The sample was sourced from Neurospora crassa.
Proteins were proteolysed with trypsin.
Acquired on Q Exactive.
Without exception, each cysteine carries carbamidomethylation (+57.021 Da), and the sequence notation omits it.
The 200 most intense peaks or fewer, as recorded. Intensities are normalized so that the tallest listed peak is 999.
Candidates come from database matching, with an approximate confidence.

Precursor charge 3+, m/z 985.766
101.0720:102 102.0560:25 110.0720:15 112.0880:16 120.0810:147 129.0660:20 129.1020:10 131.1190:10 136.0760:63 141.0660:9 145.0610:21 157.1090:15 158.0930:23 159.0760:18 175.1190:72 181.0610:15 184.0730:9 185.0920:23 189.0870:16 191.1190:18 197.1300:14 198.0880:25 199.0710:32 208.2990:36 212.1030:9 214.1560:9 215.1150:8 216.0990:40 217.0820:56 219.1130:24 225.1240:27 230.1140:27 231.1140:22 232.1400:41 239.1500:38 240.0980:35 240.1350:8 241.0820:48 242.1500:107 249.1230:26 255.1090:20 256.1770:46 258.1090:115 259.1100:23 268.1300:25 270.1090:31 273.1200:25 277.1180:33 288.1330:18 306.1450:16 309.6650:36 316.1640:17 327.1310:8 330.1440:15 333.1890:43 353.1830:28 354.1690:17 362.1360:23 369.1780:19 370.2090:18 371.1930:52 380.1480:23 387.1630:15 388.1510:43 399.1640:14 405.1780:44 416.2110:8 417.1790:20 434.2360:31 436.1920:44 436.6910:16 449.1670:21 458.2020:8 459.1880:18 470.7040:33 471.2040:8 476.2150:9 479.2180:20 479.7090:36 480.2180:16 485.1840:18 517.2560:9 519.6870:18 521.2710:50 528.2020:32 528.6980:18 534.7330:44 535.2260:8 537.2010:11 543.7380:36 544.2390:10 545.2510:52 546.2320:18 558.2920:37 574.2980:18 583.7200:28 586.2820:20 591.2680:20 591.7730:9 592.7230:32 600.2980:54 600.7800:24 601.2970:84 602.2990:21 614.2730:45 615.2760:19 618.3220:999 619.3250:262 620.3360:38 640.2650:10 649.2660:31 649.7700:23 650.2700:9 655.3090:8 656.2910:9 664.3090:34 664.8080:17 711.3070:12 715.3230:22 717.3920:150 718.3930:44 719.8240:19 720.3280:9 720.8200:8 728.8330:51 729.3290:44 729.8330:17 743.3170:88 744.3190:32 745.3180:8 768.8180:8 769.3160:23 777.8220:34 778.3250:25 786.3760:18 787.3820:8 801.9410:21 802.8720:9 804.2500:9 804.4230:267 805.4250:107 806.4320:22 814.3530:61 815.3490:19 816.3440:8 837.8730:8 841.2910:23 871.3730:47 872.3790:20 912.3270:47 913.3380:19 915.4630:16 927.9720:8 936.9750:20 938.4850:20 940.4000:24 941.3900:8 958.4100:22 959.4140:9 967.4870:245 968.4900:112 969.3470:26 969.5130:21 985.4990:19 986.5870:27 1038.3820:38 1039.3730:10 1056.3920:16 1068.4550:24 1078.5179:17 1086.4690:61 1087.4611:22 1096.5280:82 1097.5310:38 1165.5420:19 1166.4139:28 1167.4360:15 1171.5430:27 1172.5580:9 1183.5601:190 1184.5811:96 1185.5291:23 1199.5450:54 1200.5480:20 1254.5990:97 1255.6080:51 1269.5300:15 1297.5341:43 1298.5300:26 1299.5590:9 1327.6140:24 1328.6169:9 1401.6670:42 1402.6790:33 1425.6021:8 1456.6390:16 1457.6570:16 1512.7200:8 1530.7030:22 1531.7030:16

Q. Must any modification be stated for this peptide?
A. Yes, this peptide has phosphorylation on S5.

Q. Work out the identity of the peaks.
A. y1+ = 175.1190 | y2+ = 232.1400 | y3+ = 333.1890 | y4+ = 434.2360 | y5+ = 521.2710 | y6+ = 618.3220 | y6++ = 309.6650 | y7+ = 717.3920 | y8+ = 804.4230 | y9+ = 967.4870 | y10+ = 1096.5280 | y11+ = 1183.5601 | y12+ = 1254.5990 | y13+ = 1401.6670 | y14+ = 1530.7030 | b2+ = 256.1770 | b3+ = 416.2110 | b4+ = 545.2510 | b6+ = 841.2910 | b7+ = 912.3270 | b8+ = 969.3470 | b8++ = 485.1840 | b9+ = 1056.3920 | b10++ = 592.7230 | b11+ = 1297.5341 | b11++ = 649.2660 | b13++ = 777.8220 | y1-H2O+ = 157.1090 | y1-NH3+ = 158.0930 | y2-NH3+ = 215.1150 | y3-NH3+ = 316.1640 | y6-NH3+ = 601.2970 | y10-H2O+ = 1078.5179 | y11-H2O+ = 1165.5420 | b2-NH3+ = 239.1500 | b2-NH3++ = 120.0810 | b5-H3PO4+ = 614.2730 | b6-H3PO4+ = 743.3170 | b7-H3PO4+ = 814.3530 | b8-H3PO4+ = 871.3730 | b8-H3PO4++ = 436.1920 | b9-H3PO4+ = 958.4100 | b9-H2O+ = 1038.3820 | b9-H3PO4++ = 479.7090 | b9-H2O++ = 519.6870 | b10-H3PO4+ = 1086.4690 | b10-H3PO4++ = 543.7380 | b10-H2O++ = 583.7200 | b11-H3PO4+ = 1199.5450 | b11-H2O++ = 640.2650 | b12-H3PO4+ = 1327.6140 | b12-H3PO4++ = 664.3090 | b13-H3PO4+ = 1456.6390 | b13-H3PO4++ = 728.8330 | b13-H2O++ = 768.8180 | a4+ = 517.2560 | a11+ = 1269.5300 | int(AG) = 129.0660 | int(AS-H2O) = 141.0660 | int(GS) = 145.0610 | int(AS) = 159.0760 | int(PS) = 185.0920 | int(ST) = 189.0870 | int(FA-CO) = 191.1190 | int(VP) = 197.1300 | int(SQ-H2O) = 198.0880 | int(SE-H2O) = 199.0710 | int(QL-CO) = 214.1560 | int(SQ) = 216.0990 | int(SE) = 217.0820 | int(FA) = 219.1130 | int(QE-CO) = 230.1140 | int(QE-H2O) = 240.0980 | int(QL) = 242.1500 | int(EF-CO) = 249.1230 | int(GSQ-H2O) = 255.1090 | int(QE) = 258.1090 | int(EF-H2O) = 259.1100 | int(GSQ) = 273.1200 | int(EF) = 277.1180 | int(FAS-H2O) = 288.1330 | int(FAS) = 306.1450 | int(LQE-H2O) = 353.1830 | int(SEY-H2O) = 362.1360 | int(QLQ) = 370.2090 | int(LQE) = 371.1930 | int(SEY) = 380.1480 | int(QEF) = 405.1780 | int(QEFA) = 476.2150 | int(EYSV) = 479.2180 | imm. Q = 101.0720 | imm. E = 102.0560 | imm. R-NH3 = 112.0880 | imm. Y = 136.0760 | b8-H3PO4++ isotope = 436.6910 | b10-H3PO4++ isotope = 544.2390 | y6-NH3+ isotope = 602.2990 | b5-H3PO4+ isotope = 615.2760 | y6+ isotope = 619.3250 | b11++ isotope = 649.7700 | b11++ 2nd isotope = 650.2700 | b12-H3PO4++ isotope = 664.8080 | y7+ isotope = 718.3930 | b13-H3PO4++ isotope = 729.3290 | b13-H3PO4++ 2nd isotope = 729.8330 | b6-H3PO4+ isotope = 744.3190 | b6-H3PO4+ 2nd isotope = 745.3180 | b13++ isotope = 778.3250 | y8+ isotope = 805.4250 | y8+ 2nd isotope = 806.4320 | b7-H3PO4+ isotope = 815.3490 | b8-H3PO4+ isotope = 872.3790 | b7+ isotope = 913.3380 | b9-H3PO4+ isotope = 959.4140 | y9+ isotope = 968.4900 | y10+ isotope = 1097.5310 | b11-H3PO4+ isotope = 1200.5480 | y12+ isotope = 1255.6080 | b11+ isotope = 1298.5300 | b12-H3PO4+ isotope = 1328.6169 | y13+ isotope = 1402.6790 | y14+ isotope = 1531.7030

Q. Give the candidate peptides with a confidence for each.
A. VRCES[Phospho]EAGSQLQEFASEYSVPSTTGR (0.99)

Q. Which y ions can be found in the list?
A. y1, y2, y3, y4, y5, y6, y7, y8, y9, y10, y11, y12, y13 and y14.